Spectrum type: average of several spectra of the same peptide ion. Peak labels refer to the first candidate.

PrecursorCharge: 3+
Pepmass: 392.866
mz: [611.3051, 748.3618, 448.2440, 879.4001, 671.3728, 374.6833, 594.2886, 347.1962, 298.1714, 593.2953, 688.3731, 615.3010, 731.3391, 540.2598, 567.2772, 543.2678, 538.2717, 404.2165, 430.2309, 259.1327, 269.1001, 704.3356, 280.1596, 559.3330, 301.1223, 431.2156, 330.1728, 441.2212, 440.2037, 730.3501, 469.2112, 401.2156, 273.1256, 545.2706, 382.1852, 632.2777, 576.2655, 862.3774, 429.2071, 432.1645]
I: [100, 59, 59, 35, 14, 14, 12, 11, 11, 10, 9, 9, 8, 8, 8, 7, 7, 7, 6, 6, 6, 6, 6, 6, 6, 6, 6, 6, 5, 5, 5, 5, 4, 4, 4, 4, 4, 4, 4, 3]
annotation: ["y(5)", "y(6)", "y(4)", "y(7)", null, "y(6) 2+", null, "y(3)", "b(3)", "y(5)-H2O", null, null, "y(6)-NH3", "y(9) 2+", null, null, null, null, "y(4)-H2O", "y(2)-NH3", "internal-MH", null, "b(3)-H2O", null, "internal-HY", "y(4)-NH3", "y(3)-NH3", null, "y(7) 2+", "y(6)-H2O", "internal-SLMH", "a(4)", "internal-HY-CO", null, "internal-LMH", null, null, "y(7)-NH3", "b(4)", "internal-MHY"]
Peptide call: PSLMHYTATR (confidence 99%)
Mods: none
Backbone bonds with an ion: 6 of 9

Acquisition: Sample: Zea mays. Which fragmentation method? CID.